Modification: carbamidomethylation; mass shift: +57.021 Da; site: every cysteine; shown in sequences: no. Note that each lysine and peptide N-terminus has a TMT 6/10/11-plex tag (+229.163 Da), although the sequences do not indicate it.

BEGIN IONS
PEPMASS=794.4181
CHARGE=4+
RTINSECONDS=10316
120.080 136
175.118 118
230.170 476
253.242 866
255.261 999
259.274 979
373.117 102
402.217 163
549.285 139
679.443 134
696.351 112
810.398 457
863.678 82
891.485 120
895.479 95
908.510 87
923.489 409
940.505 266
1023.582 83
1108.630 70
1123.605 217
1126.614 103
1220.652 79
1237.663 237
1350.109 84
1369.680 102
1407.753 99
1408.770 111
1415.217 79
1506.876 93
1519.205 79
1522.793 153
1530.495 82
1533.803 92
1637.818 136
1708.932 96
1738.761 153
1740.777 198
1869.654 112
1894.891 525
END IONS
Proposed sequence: GDFFNLKPCDDGLESLNDKFR (confidence 99%)
Modifications: only the fixed ones; Share of listed intensity explained: 44%; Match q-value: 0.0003; From protein: SHSP domain-containing protein (MGAL_10B055781, A0A8B6ETN9); Residues: 45-65
Peaks accounted for:
m/z 120.080: imm F
m/z 175.118: y1
m/z 230.170: whole tag
m/z 373.117: int PCD
m/z 402.217: b2
m/z 549.285: b3
m/z 679.443: y3
m/z 696.351: b4
m/z 810.398: b5
m/z 891.485: y5-NH3
m/z 895.479: a6
m/z 908.510: y5
m/z 923.489: b6
m/z 1108.630: y7
m/z 1220.652: y8-NH3
m/z 1237.663: y8
m/z 1407.753: y10
m/z 1522.793: y11
m/z 1637.818: y12
m/z 1894.891: y14

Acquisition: The sample material stems from Mytilus galloprovincialis. Sample conditions: run type: fraction series; material: gills; mixed conditions: control, solvent control (acetone) and TDCPP 10 µg/L at 7 and 28 days; extract: high pH reversed-phase peptide fraction; fraction: fraction 6. Digestion of the proteins employed trypsin. Instrument | LTQ Orbitrap Elite.